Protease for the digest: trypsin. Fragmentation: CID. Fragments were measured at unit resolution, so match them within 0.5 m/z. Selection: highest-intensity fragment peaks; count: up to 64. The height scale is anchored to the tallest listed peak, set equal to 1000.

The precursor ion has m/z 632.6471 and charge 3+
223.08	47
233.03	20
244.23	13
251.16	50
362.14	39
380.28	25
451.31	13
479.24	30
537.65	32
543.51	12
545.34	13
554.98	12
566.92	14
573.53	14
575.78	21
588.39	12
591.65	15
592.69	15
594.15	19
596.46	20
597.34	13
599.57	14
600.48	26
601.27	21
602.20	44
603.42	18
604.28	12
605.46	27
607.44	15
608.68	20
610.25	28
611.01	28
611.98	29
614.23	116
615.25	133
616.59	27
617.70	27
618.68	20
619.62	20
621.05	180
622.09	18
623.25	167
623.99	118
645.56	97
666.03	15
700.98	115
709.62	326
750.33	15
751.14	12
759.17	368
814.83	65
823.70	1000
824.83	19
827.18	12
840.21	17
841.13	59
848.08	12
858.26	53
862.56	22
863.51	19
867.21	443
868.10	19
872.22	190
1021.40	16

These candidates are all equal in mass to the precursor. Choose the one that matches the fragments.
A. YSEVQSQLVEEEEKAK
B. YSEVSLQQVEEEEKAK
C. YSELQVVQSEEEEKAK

YSEVQSQLVEEEEKAK, option A. b and y ions matched in the spectrum: 14 for A, 12 for B and 10 for C.

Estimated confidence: secure, 99%
Interpreted peaks:
ion	m/z
y14++	823.70
y15++	867.21
y13++	759.17
y12++	709.62
y11++	645.56
b2+	251.16
a2+	223.08
b3-H2O+	362.14
y9++	537.65
b4+	479.24
b3+	380.28
y7+	862.56
b2-H2O+	233.03